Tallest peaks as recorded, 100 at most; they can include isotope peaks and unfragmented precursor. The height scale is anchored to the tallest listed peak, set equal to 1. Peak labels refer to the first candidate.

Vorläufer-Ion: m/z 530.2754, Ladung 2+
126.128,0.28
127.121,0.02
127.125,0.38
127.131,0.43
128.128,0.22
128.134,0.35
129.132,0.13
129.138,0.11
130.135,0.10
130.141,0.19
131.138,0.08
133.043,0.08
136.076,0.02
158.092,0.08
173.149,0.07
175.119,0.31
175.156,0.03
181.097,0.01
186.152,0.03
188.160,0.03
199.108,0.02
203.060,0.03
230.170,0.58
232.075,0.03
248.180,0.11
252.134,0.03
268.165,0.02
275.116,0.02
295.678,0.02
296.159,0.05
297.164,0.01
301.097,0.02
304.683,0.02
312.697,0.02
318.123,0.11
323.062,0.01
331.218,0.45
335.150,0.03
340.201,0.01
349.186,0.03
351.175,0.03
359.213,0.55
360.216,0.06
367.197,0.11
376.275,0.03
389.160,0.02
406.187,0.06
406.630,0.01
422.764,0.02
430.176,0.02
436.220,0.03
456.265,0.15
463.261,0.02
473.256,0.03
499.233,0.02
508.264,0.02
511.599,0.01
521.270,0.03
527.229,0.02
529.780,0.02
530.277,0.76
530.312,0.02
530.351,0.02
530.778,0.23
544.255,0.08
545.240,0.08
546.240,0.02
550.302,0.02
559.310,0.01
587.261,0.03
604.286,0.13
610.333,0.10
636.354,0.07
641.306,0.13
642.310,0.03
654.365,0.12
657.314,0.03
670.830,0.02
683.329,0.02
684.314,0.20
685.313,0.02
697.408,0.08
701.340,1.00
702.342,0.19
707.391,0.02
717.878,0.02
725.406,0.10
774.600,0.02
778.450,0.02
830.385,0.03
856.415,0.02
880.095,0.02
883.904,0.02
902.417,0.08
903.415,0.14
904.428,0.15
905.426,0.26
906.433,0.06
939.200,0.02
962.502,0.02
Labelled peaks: y1 175.119 | y2 335.150 | y3 406.187 | y5 604.286 | y6 701.340 | y6^2 351.175 | b1 359.213 | b2 456.265 | b4 654.365 | b5 725.406 | y1-NH3 158.092 | y2-NH3 318.123 | y3-NH3 389.160 | y5-NH3 587.261 | y6-H2O 683.329 | y6-NH3 684.314 | b4-H2O 636.354 | b5-H2O 707.391 | a1 331.218 | a5 697.408 | precursor-H2O^2 521.270 | precursor^2 530.277 | int. PT-H2O 181.097 | int. PT 199.108 | int. AC[+57.0215] 232.075 | int. PPT 296.159 | int. PPTA 367.197 | int. PTAC[+57.0215] 430.176 | int. PPTAC[+57.0215] 527.229 | C(cam) immonium 133.043 | tag ion 230.170 | tag reporter 126.128 | tag reporter 127.121 | tag reporter 127.125 | tag reporter 127.131 | tag reporter 128.128 | tag reporter 128.134 | tag reporter 129.132 | tag reporter 129.138 | tag reporter 130.135 | tag reporter 130.141 | tag reporter 131.138 | int. PPT isotope 297.164 | b1 isotope 360.216 | precursor^2 isotope 530.778 | y6-NH3 isotope 685.313 | y6 isotope 702.342
Top candidate: [+229.1629]-EPPTAC[+57.0215]R (confidence 95%)
Elemental formula: C41[13C]4H75N12[15N]O14S
Matched intensity: 79%
Backbone bonds with an ion: 5 of 6
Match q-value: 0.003
Source protein: Tumor necrosis factor receptor superfamily member 5 (CD40, P25942)
Organism: Homo sapiens
Neutral mass: 1058.536 Da
Peptide ends: one end was not made by the enzyme
Order taken from the database: P3-T4

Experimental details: Organism: Homo sapiens. Sample conditions: material: lung tissue; clinical group: never-smoker lung adenocarcinoma without EGFR or ALK alteration; extract: tryptic peptides, high-pH reversed-phase fraction, global proteome; fraction: 16. The digest was prepared with trypsin. Acquisition details: instrument Q Exactive, fragmentation HCD.